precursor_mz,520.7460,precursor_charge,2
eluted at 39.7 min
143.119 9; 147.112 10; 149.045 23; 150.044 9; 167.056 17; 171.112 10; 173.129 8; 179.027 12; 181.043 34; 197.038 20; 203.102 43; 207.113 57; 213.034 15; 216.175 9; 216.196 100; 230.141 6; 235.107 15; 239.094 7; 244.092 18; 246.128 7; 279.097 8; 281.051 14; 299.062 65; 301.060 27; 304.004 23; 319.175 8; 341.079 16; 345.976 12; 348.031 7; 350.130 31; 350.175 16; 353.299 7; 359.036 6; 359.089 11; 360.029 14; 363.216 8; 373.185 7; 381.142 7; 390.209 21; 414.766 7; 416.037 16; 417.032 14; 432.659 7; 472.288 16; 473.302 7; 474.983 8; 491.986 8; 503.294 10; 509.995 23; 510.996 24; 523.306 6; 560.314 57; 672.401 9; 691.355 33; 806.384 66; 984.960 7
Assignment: AYDMGLASGR (confidence 99%)
Mods: none
Bonds covered: 6 of 9
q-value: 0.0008
Protein: Retinal guanylyl cyclase 2 isoform X1 (gucy2f, A0AC58H9Z6)
Taxon: Danio rerio
Order taken from the database: A1-Y2, S8-R10
Peak assignments: 207.113 is a2, 235.107 is b2, 319.175 is y3, 350.130 is b3, 373.185 is y4-NH3, 390.209 is y4, 503.294 is y5, 560.314 is y6, 691.355 is y7, 806.384 is y8

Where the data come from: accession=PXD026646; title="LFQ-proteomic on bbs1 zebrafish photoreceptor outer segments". The sample was sourced from Danio rerio. The sample: material: photoreceptor outer segments (retina); genotype: bbs1 knockout; time: adult, 5 months; extract: sucrose gradient enriched outer segments. Proteolysis was carried out with trypsin. Instrument: Q Exactive HF; fragmentation: HCD.